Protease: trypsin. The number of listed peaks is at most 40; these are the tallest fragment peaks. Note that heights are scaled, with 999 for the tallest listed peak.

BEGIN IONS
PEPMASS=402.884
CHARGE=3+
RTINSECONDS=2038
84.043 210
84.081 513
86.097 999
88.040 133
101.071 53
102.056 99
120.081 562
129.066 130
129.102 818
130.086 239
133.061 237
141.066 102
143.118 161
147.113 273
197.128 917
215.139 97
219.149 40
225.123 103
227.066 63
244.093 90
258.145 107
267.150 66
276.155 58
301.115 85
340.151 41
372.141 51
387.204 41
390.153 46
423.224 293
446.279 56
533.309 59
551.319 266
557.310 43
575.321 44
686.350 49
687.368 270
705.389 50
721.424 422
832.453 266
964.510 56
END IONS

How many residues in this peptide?
Number of residues: 10.

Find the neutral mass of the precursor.
The m/z less the proton mass (1.00728), all multiplied by 3, is 1205.630 Da.

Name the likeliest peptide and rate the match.
ELDQGIKFEK
Probability correct: 99%

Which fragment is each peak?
{"immonium E-H2O": 84.043, "immonium K-NH3": 84.081, "immonium L/I": 86.097, "immonium D": 88.040, "immonium Q": 101.071, "a1": 102.056, "immonium F": 120.081, "y1-H2O": 129.102, "y1-NH3": 130.086, "y1": 147.113, "a2": 215.139, "b2-H2O": 225.123, "int. DQ": 244.093, "y2-H2O": 258.145, "y2": 276.155, "int. DQG": 301.115, "b3-H2O": 340.151, "y3": 423.224, "int. GIKF": 446.279, "y4-H2O": 533.309, "y4": 551.319, "y6": 721.424, "y7-NH3": 832.453, "y8": 964.510}

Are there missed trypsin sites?
1, namely after K7.

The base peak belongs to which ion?
The peak at m/z 86.097 belongs to immonium L/I, i.e. the immonium ion of leucine or isoleucine.

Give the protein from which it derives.
Adenylate kinase 1 (Smp_071390, G4V9S0), residues 99 to 108; it is shared, with other genes numbering 1.